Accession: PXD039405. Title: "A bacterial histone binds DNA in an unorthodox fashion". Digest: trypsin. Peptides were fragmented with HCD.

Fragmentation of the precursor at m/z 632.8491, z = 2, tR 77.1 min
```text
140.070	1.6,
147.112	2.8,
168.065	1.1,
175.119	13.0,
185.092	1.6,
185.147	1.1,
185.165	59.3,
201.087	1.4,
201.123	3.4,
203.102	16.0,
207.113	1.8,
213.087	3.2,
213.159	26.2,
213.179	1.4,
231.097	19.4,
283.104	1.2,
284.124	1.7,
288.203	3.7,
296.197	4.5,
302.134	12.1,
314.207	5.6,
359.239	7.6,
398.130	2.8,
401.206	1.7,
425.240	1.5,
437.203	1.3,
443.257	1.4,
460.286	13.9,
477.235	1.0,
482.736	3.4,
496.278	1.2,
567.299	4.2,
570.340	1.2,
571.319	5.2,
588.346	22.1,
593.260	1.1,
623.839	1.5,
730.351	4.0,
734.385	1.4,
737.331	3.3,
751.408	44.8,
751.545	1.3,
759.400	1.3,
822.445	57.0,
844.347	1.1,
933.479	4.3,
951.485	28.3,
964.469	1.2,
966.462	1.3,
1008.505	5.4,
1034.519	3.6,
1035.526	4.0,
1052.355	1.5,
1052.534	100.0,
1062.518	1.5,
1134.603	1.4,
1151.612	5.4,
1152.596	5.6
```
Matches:
  LVTEAYQTAIR [95%]
Formula: C56H93N15O18
Monoisotopic mass: 1263.6823 Da
Bond coverage: 10 of 10
Precursor neutral mass: 1263.684 Da
Stretches of unproven order: none
Identified fragments:
y1 +R 175.119
y2 +I 288.203
y3 +A 359.239
y4 +T 460.286
y5 +Q 588.346
y6 +Y 751.408
y7 +A 822.445
y8 +E 951.485
y9 +T 1052.534
y10 +V 1151.612
b2 +LV 213.159
b3 +T 314.207
y5-H2O 570.340
y5-NH3 571.319
y6-NH3 734.385
y8-H2O 933.479
y9-H2O 1034.519
y10-H2O^2 567.299
b3-H2O 296.197
b4-H2O 425.240
b5-H2O 496.278
a2 185.165
precursor-H2O^2 623.839
internal EA 201.087
internal VT 201.123
internal TE-CO 203.102
internal TE-H2O 213.087
internal TE 231.097
internal TEA-H2O 284.124
internal TEA 302.134
y9-H2O+i 1035.526